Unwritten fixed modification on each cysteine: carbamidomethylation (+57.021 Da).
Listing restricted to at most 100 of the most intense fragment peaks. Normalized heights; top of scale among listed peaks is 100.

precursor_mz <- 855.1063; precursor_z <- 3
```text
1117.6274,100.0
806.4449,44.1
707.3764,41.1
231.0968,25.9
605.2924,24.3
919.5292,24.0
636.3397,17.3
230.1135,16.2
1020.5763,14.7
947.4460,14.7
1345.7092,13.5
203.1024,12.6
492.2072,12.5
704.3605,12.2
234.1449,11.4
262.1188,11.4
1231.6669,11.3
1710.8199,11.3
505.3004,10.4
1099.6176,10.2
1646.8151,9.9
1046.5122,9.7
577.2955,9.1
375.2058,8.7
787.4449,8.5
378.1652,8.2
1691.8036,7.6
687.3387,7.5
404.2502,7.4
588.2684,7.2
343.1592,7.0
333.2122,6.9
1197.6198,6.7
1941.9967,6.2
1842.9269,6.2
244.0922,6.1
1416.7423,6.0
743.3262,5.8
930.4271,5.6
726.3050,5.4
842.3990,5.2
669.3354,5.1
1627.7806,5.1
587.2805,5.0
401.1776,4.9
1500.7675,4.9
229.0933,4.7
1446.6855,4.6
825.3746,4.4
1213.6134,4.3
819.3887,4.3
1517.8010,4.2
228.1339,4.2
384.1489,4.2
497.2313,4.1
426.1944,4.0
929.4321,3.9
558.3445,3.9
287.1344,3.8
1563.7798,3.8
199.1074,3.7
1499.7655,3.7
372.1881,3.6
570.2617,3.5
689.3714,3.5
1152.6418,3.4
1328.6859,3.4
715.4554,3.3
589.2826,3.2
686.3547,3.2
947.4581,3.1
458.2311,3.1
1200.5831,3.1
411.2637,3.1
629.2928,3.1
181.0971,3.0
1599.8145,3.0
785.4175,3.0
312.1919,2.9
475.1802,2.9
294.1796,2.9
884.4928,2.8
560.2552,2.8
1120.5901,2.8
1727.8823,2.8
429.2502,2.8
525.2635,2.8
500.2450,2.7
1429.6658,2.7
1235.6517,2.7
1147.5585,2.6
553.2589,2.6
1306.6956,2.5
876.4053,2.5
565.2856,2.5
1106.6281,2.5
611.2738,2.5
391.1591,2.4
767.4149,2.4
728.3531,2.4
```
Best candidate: TEFNLVDGAVTANNPTLVAMTAVSK
How sure: 99%
Lower-ranked matches: n/a
Mass error: -1.1 ppm
Observed mass: 2562.297 Da
Residues the ladder does not order: T1-E2, S24-K25
Labelled peaks: 181.0971 -> PT-H2O internal | 199.1074 -> PT internal | 203.1024 -> a(2)+ | 228.1339 -> NL internal | 229.0933 -> NN internal | 231.0968 -> b(2)+ | 234.1449 -> y(2)+ | 244.0922 -> DGA internal | 262.1188 -> FN internal | 287.1344 -> TAN internal | 294.1796 -> PTL-H2O internal | 312.1919 -> PTL internal | 333.2122 -> y(3)+ | 343.1592 -> VDGA internal | 378.1652 -> b(3)+ | 391.1591 -> EFN internal | 401.1776 -> TANN internal | 404.2502 -> y(4)+ | 475.1802 -> b(4)-NH3+ | 492.2072 -> b(4)+ | 505.3004 -> y(5)+ | 577.2955 -> a(5)+ | 587.2805 -> b(5)-H2O+ | 588.2684 -> b(5)-NH3+ | 605.2924 -> b(5)+ | 636.3397 -> y(6)+ | 686.3547 -> b(6)-H2O+ | 687.3387 -> b(6)-NH3+ | 689.3714 -> y(7)-H2O+ | 704.3605 -> b(6)+ | 707.3764 -> y(7)+ | 806.4449 -> y(8)+ | 819.3887 -> b(7)+ | 876.4053 -> b(8)+ | 919.5292 -> y(9)+ | 929.4321 -> b(9)-H2O+ | 930.4271 -> b(9)-NH3+ | 947.4460 -> b(9)+ | 1020.5763 -> y(10)+ | 1046.5122 -> b(10)+ | 1099.6176 -> y(11)-H2O+ | 1117.6274 -> y(11)+ | 1147.5585 -> b(11)+ | 1200.5831 -> b(12)-H2O+ | 1231.6669 -> y(12)+ | 1328.6859 -> y(13)-NH3+ | 1345.7092 -> y(13)+ | 1416.7423 -> y(14)+ | 1429.6658 -> b(14)-NH3+ | 1446.6855 -> b(14)+ | 1500.7675 -> y(15)-NH3+ | 1517.8010 -> y(15)+ | 1727.8823 -> y(18)-NH3+ | 1842.9269 -> y(19)-NH3+ | 1941.9967 -> y(20)-NH3+

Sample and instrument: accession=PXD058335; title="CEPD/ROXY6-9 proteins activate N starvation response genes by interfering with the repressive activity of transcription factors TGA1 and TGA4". The sample derives from Arabidopsis thaliana. Proximity labeling (TurboID) was used to identify proteins near the glutaredoxin-like protein ROXY9/CEPD in Arabidopsis roots, to understand how CEPDs activate nitrogen starvation response genes through TGA1/TGA4 transcription factors. Roots from UBQ10:HA2-TurboID-ROXY9 lines (cepd quadruple mutant background) and a UBQ10:HA2-TurboID control line, grown under full-nutrition or full-to-low nitrogen transfer regimes, were biotin-labeled in 4 independent experiments. Sample conditions: strain: Col-0; material: root; treatment: biotin 150 µM, 1 h; extract: streptavidin pull-down of biotinylated proteins. Proteins were proteolysed with trypsin. Spectra from Q Exactive HF. Where isotope peaks gave a fragment's charge, it was converted to its singly charged m/z.